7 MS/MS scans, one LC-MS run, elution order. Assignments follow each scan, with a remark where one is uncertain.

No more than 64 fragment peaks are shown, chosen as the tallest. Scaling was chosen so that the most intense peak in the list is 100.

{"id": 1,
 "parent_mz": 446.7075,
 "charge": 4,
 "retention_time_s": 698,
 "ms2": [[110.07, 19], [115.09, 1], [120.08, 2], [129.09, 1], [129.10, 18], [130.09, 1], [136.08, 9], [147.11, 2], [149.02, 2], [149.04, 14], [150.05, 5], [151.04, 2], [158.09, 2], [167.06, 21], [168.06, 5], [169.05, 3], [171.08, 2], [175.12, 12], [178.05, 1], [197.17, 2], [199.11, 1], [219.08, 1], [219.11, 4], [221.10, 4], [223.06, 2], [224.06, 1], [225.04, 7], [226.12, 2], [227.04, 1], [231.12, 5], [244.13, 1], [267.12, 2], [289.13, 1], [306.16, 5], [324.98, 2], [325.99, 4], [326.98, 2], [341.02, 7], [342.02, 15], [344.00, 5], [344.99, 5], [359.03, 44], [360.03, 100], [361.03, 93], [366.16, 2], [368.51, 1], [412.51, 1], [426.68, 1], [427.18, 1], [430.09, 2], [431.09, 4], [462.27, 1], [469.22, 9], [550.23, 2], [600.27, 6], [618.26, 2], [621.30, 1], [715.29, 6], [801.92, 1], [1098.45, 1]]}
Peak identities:
ion	m/z
immonium H	110.07
y1	175.12
y3	469.22
immonium Y	136.08
y5	715.29
y4	600.27
y2	306.16
y1-NH3	158.09
y8-CH4SO	1098.45
y2-NH3	289.13
y6++	426.68
Assignment: KIDKHM[Oxidation]YHDMYMR
ID confidence: probable
Mass error: +0.3 ppm | Share of listed intensity explained: 15% | Backbone bonds with an ion: 6 of 12

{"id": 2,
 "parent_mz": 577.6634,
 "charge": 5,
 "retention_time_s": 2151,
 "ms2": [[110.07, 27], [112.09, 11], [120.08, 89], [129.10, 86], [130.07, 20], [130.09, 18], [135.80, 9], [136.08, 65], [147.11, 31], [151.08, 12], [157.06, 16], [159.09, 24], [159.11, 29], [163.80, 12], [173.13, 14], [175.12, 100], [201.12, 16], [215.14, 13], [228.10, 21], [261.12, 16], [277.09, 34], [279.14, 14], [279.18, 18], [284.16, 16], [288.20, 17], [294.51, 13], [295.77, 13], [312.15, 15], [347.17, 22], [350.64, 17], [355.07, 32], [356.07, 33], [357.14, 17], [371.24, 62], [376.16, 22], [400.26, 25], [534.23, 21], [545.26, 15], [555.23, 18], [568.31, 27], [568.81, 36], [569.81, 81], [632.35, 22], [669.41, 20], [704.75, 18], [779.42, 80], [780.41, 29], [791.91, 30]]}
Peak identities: -
Assignment: no peptide assigned

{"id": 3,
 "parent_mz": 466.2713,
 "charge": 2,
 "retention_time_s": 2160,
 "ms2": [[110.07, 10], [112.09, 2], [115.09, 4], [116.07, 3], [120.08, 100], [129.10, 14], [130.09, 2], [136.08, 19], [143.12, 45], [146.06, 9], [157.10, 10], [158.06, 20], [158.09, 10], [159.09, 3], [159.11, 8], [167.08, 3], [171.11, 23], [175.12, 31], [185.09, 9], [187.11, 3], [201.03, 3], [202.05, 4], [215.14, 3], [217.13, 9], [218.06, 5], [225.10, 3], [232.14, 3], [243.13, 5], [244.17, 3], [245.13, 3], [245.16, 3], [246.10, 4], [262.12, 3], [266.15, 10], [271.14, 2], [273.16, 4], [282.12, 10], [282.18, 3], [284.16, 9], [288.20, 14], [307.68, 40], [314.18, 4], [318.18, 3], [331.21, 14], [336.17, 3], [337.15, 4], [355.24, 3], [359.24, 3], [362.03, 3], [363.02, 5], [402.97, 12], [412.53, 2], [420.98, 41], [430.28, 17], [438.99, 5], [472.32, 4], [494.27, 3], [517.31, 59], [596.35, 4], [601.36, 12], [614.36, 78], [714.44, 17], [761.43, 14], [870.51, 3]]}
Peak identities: -
Assignment: no reliable match

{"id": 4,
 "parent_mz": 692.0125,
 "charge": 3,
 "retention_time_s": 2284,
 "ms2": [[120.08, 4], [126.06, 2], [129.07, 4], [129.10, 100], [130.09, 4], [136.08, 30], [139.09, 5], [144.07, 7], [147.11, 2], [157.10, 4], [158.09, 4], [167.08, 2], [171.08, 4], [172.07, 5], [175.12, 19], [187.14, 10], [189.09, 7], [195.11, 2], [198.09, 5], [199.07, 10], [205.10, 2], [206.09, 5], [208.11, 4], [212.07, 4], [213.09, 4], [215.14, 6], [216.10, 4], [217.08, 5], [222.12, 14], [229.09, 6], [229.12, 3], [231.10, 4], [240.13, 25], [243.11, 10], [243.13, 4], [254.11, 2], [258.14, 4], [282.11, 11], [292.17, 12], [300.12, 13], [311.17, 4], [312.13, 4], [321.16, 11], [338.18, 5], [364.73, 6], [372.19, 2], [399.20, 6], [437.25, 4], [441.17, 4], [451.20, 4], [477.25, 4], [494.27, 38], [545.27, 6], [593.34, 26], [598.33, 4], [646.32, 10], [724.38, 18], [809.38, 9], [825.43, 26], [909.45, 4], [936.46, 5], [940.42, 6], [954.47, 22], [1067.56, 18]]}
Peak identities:
ion	m/z
internal VG-CO	129.10
y4	494.27
immonium Y	136.08
y7	825.43
y5	593.34
b2-H2O	240.13
y8	954.47
y1	175.12
y6	724.38
y9	1067.56
internal YK	292.17
y2-NH3	321.16
internal LE-CO	215.14
internal NN	229.09
y2	338.18
internal NT-H2O	198.09
y8-H2O	936.46
y1-NH3	158.09
internal LE	243.13
internal TE	231.10
internal NT	216.10
b2	258.14
y10++	598.33
y4-NH3	477.25
internal VG	157.10
y3	437.25
internal TE-H2O	213.09
b3	372.19
Assignment: EKNNTEYKLETMVGVYR
ID confidence: confident
Mass error: -2.1 ppm | Share of listed intensity explained: 67% | Backbone bonds with an ion: 12 of 16

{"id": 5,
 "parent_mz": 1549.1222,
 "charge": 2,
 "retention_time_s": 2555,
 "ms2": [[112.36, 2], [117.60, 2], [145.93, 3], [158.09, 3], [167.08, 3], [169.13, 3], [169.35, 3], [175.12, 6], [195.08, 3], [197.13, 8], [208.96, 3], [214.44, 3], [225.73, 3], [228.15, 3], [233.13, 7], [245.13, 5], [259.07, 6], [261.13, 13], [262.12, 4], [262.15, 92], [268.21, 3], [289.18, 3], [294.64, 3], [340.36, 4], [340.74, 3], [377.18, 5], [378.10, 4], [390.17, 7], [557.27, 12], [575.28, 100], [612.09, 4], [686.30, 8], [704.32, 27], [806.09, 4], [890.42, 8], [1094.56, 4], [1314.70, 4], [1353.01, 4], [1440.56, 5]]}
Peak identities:
ion	m/z
y5	575.28
y2	262.15
y6	704.32
b2	261.13
y5-H2O	557.27
y8	890.42
y6-H2O	686.30
b2-CH4SO	197.13
b3	390.17
a2	233.13
y1	175.12
y2-NH3	245.13
y3	377.18
internal M[Oxidation]DD	378.10
y1-NH3	158.09
Assignment: M[Oxidation]LEM[Oxidation]DDEYEGNVEATGEDFSVEPTDSR
ID confidence: probable
Mass error: -1.2 ppm | Share of listed intensity explained: 79% | Backbone bonds with an ion: 8 of 26

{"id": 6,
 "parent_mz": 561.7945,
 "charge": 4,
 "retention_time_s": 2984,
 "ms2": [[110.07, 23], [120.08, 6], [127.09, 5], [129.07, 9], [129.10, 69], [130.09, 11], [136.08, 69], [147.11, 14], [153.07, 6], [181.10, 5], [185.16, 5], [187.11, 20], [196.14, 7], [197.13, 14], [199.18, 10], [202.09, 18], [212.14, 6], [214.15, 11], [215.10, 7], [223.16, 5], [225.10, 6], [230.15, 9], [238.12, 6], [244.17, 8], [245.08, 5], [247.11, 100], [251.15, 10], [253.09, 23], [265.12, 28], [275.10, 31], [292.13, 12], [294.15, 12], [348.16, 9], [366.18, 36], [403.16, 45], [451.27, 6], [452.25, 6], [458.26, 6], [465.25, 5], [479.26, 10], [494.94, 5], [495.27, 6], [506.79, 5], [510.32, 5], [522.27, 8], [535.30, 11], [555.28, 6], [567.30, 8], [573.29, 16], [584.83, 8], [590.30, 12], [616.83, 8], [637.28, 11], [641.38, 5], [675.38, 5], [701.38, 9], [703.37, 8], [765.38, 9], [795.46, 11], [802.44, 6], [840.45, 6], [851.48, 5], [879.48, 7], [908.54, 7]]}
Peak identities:
ion	m/z
immonium Y	136.08
y1-H2O	129.10
b3-H2O	403.16
internal IDH	366.18
b2-H2O	275.10
a2	265.12
immonium H	110.07
y5-CH4SO	573.29
y1	147.11
y2	294.15
y10-CH4SO++	535.30
y5	637.28
y1-NH3	130.09
internal IIDH	479.26
y6-CH4SO	701.38
y6	765.38
y2-CH4SO	230.15
y4	522.27
y11++	616.83
y10++	567.30
y4-CH4SO	458.26
y13+++ isotope	495.27
y13+++	494.94
internal DHLV	465.25
Assignment: EYQIIDHLVGPTLKDEVM[Oxidation]K
ID confidence: probable
Mass error: -0.8 ppm | Share of listed intensity explained: 52% | Backbone bonds with an ion: 8 of 18

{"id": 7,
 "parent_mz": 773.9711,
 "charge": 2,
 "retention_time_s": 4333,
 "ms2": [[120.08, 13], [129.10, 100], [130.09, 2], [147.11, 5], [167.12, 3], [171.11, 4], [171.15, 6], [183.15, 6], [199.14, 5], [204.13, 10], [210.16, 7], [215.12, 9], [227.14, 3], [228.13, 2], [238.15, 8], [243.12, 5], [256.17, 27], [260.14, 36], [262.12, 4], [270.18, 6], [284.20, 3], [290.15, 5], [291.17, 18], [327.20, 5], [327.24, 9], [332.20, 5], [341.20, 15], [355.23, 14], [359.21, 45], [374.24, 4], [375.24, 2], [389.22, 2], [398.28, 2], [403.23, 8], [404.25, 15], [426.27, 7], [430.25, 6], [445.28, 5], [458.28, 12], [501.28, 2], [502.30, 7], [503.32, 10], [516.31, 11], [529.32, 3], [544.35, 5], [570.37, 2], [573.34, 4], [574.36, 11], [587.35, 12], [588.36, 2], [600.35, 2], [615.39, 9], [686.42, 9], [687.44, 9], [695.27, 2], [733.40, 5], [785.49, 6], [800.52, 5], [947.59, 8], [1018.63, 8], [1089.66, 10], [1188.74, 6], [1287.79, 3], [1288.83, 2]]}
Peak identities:
ion	m/z
y1-H2O	129.10
b3	359.21
b2	260.14
y3	291.17
b3-H2O	341.20
y4	404.25
immonium F	120.08
b4	458.28
y6	574.36
y5	503.32
y2	204.13
y11	1089.66
y7	687.44
internal KVV	327.24
internal AAFL	403.23
y10	1018.63
y9	947.59
internal VVA	270.18
internal VV-CO	171.15
y12	1188.74
y8	800.52
internal VV	199.14
internal AFLL	445.28
b2-NH3	243.12
internal AFL	332.20
internal AAF	290.15
y1	147.11
internal FLL	374.24
internal VA	171.11
internal LAV	284.20
b5	529.32
internal KVVA	398.28
y1-NH3	130.09
internal VAAF	389.22
b6	600.35
Assignment: MKVVAAFLLAVLSGK
ID confidence: confident
Mass error: -2.6 ppm | Share of listed intensity explained: 69% | Backbone bonds with an ion: 13 of 14

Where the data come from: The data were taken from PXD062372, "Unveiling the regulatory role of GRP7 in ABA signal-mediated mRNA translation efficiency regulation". The sample originates from Arabidopsis thaliana. Conditions of this sample: material: seedlings, 3 days old; strain: Col-0; genotype: pACTIN2::FLAG-eL18y transgenic; extract: anti-FLAG immunoprecipitate; method: in-gel digest, nanoLC-MS/MS Q Exactive. The proteins had been digested by trypsin. Fragmentation by HCD.